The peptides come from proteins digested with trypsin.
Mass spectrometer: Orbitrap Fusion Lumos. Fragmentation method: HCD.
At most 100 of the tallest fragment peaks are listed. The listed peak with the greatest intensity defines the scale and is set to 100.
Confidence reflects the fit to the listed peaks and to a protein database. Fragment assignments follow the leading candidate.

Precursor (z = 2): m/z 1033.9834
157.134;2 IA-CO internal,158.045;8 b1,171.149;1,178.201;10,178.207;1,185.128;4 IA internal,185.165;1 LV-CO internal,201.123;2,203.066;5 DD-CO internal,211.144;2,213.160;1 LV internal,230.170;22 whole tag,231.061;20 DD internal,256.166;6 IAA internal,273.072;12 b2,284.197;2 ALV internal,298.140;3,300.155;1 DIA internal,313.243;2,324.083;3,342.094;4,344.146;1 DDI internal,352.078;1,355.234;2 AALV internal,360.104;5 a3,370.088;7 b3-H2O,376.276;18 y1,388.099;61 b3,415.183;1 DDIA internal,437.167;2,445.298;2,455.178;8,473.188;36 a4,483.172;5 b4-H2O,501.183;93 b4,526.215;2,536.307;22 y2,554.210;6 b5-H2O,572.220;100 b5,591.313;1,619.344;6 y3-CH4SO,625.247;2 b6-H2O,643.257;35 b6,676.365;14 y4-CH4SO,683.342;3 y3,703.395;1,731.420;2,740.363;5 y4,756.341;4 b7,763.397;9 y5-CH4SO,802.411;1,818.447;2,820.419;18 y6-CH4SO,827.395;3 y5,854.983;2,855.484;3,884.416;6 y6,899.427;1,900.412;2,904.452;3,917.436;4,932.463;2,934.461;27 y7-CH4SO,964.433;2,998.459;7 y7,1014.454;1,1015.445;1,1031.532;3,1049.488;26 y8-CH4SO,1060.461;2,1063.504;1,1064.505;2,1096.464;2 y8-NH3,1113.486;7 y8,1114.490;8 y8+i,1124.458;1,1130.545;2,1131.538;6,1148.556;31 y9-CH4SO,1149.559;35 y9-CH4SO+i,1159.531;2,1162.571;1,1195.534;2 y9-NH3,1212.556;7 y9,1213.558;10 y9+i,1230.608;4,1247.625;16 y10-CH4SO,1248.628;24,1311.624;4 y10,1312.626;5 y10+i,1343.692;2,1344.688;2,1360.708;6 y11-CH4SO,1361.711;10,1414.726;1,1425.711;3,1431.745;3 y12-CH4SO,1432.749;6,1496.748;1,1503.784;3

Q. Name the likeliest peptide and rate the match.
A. (ac)-DDDIAALVVDNGSGM(ox)C(cam)K(tmt) 99%

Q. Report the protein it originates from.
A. Actin, cytoplasmic 1 (Actb, P60710), residues 2 to 18.